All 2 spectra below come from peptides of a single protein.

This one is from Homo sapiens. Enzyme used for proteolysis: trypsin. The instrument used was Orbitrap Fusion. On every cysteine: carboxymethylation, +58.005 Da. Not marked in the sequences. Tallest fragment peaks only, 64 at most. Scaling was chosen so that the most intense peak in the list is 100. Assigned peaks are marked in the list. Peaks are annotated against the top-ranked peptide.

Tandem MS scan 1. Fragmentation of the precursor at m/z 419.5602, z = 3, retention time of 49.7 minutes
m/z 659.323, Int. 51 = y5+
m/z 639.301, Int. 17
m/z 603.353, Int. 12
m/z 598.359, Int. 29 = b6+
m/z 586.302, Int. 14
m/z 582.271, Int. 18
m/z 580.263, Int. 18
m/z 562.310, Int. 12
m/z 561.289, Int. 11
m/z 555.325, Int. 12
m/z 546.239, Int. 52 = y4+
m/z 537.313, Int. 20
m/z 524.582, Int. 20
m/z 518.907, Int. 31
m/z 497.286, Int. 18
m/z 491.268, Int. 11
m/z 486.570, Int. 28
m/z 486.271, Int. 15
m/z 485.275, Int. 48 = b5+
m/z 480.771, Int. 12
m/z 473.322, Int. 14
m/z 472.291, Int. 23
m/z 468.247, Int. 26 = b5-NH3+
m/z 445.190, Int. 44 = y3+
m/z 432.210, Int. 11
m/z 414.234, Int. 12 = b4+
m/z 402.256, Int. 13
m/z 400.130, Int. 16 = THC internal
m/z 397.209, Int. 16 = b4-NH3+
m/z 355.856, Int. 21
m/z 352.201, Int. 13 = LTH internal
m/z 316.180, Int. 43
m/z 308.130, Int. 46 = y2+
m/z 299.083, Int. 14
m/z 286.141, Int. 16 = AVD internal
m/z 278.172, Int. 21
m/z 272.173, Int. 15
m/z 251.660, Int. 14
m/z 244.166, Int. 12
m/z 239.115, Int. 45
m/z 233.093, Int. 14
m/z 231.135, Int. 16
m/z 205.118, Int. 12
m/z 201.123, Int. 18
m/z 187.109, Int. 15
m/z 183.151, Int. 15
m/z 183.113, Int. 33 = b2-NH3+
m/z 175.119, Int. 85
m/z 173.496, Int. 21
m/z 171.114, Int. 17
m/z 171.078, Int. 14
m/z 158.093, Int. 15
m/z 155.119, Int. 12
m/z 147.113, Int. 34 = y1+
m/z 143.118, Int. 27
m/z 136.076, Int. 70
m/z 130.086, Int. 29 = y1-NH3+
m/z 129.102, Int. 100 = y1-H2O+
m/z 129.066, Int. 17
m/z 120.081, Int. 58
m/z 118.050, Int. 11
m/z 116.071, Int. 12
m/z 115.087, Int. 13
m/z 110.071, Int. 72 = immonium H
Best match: KAVDALLTHCK (confidence 0.99)

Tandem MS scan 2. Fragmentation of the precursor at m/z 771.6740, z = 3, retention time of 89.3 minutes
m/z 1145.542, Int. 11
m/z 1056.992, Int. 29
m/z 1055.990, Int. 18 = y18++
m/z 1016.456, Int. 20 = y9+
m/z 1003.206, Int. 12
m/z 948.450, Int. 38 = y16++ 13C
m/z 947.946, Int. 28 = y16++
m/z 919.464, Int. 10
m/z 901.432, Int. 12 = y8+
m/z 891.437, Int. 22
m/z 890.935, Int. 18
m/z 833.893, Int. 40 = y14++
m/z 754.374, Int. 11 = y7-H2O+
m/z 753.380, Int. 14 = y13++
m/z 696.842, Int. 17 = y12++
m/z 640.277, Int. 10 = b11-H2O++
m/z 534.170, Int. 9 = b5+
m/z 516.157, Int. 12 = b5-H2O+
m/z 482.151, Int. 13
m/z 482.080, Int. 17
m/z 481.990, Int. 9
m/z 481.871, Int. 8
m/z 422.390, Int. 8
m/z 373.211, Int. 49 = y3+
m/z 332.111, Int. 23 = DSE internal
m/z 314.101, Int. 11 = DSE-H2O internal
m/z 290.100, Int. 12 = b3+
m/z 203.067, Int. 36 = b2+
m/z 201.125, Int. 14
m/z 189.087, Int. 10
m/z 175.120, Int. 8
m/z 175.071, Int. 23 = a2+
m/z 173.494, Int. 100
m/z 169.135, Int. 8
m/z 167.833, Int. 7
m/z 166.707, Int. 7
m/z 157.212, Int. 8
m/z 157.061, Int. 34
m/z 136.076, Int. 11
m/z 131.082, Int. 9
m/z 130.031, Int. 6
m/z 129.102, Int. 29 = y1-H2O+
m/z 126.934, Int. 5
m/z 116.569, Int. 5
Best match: SDSEDICLFTKDEPNSTPEK (confidence 0.99)

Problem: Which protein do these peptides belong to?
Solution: Ribosomal L1 domain-containing protein 1 (RSL1D1, O76021).

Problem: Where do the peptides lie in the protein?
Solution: KAVDALLTHCK (38-48), SDSEDICLFTKDEPNSTPEK (90-109).

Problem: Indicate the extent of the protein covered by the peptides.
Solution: 6% (31 of 490 residues).